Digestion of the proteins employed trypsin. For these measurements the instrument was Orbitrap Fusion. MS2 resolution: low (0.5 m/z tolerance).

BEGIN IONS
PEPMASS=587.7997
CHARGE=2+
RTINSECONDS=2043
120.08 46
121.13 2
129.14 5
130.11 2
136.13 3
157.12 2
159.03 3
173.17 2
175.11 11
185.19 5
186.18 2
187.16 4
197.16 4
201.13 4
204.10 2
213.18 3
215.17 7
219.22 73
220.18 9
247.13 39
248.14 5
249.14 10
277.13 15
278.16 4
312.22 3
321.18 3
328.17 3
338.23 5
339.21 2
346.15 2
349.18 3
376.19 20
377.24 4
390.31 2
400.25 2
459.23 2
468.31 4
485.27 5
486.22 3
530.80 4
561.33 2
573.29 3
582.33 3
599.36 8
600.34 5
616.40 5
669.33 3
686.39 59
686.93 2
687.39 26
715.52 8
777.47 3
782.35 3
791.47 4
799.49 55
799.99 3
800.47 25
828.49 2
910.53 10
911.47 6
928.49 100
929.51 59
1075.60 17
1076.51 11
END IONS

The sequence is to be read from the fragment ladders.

A neutral mass of 1173.585 Da follows from the precursor at m/z 587.7997 with charge 2+.

y series from the C-terminal end, starting value H2O + H+ (19.018):
y1 175.11: +156.09 = R
y2 338.23: +163.12 = Y
y3 485.27: +147.04 = F
y4 599.36: +114.09 = N
y5 686.39: +87.03 = S
y6 799.49: +113.10 = L/I
y7 928.49: +129.00 = E
y8 1075.60: +147.11 = F
Step from the final y ion to the whole peptide (MH+): 98.99 = V

The b ladder begins at 1.007 (a proton) and is read from the N-terminus:
b2 247.13: +246.12 = a gap, perhaps D + M, or F + V, or M(+15.99) + V
b3 376.19: +129.06 = E

So the match is VFEISNFYR, and its mass works out to 1173.582 Da. Telling L from I takes more than these masses.

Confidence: 0.99
Annotated peaks: immonium F at 120.08; immonium Y at 136.13; y1-H2O at 157.12; y1 at 175.11; a2 at 219.22; b2 at 247.13; y2-NH3 at 321.18; y2 at 338.23; b3 at 376.19; b3 iso1 at 377.24; y6++ at 400.25; y3-NH3 at 468.31; y3 at 485.27; y4-NH3 at 582.33; y4 at 599.36; y5-NH3 at 669.33; y5 at 686.39; y6-NH3 at 782.35; y6 at 799.49; y7-H2O at 910.53; y7 at 928.49; y7 iso1 at 929.51; y8 at 1075.60; y8 iso1 at 1076.51